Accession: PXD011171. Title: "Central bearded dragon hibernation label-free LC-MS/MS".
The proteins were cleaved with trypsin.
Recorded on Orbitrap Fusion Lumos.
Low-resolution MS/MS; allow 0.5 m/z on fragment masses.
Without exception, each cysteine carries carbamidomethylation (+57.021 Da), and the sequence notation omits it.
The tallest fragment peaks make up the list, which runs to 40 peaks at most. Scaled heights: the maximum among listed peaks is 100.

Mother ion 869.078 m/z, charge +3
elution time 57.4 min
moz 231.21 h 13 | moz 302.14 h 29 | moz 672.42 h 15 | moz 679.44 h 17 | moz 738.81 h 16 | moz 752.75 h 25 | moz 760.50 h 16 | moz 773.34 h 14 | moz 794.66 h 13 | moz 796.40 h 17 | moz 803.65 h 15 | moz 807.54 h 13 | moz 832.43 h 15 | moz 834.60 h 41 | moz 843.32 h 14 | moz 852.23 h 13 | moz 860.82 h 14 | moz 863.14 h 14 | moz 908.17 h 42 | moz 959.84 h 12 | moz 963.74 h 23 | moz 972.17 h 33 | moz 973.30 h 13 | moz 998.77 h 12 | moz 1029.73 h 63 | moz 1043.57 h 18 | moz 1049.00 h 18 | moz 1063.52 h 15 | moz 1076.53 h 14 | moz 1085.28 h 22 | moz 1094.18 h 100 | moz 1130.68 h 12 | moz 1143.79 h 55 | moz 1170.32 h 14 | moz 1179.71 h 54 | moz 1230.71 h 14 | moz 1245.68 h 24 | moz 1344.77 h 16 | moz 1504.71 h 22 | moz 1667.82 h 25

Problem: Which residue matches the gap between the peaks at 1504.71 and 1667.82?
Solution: With a residue mass of 163.06, tyrosine (Y) matches the gap of 163.11.

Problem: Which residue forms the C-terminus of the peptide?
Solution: Lysine, i.e. K.

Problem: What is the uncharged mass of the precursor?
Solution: Computed: 2604.212 Da. Method: (m/z − 1.00728) × 3.

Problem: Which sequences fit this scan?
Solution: {"FTAVEDQFYCVDCYKSFVAKK": "very strong, 99%"}

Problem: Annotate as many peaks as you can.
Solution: 679.44 [y6]; 807.54 [y7]; 1245.68 [y10]; 1344.77 [y11]; 1504.71 [y12]; 752.75 [y12++]; 1667.82 [y13]; 834.60 [y13++]; 908.17 [y14++]; 972.17 [y15++]; 1029.73 [y16++]; 1094.18 [y17++]; 1143.79 [y18++]; 1170.32 [y19-H2O++]; 231.21 [b2-H2O]; 302.14 [b3-H2O]; 773.34 [b7-H2O]; 963.74 [b15++ or y15-NH3++]; 1130.68 [y9 or b18++]; 863.14 [precursor-H2O+++]

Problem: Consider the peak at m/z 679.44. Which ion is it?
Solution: m/z: 679.44 | Ion: y6 | Description: the last 6 residues (SFVAKK), charge 1+

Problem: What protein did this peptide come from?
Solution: Four and a half LIM domains protein 1 (FHL1, A0A6J0V5X6), residues 217 to 237.